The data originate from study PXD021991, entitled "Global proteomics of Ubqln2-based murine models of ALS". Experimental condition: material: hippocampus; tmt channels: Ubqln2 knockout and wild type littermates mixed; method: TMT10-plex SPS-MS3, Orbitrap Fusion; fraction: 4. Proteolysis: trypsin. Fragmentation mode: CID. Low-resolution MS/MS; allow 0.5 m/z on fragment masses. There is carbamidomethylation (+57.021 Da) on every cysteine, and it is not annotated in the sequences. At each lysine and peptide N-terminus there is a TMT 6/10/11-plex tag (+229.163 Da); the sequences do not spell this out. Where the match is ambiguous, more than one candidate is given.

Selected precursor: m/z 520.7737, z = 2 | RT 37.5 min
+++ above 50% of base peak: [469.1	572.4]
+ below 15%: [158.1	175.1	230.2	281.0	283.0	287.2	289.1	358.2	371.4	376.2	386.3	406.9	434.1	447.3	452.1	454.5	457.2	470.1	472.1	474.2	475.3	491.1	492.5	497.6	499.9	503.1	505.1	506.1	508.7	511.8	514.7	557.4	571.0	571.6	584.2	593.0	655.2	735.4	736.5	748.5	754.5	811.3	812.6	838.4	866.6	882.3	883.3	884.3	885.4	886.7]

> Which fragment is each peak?
175.1 y1 | 469.1 y3 | 655.2 y5 | 386.3 b2 | 457.2 b3 | 572.4 b4 | 735.4 b5 | 866.6 b6 | 289.1 y2-NH3 | 452.1 y3-NH3 | 358.2 a2 | 511.8 parent-H2O 2+ | 470.1 y3 isotope

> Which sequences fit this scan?
- GVADYMR: high, 99%

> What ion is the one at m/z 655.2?
m/z 655.2 is labelled y5, which refers to the last 5 residues (ADYMR), charge 1+.

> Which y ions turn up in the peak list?
y1, y3 and y5.

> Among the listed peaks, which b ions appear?
b2, b3, b4, b5 and b6.

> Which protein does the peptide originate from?
BTB/POZ domain-containing protein 17 (BTBD17, A6NE02, Homo sapiens), residues 153 to 159; it is shared, with other genes numbering 1.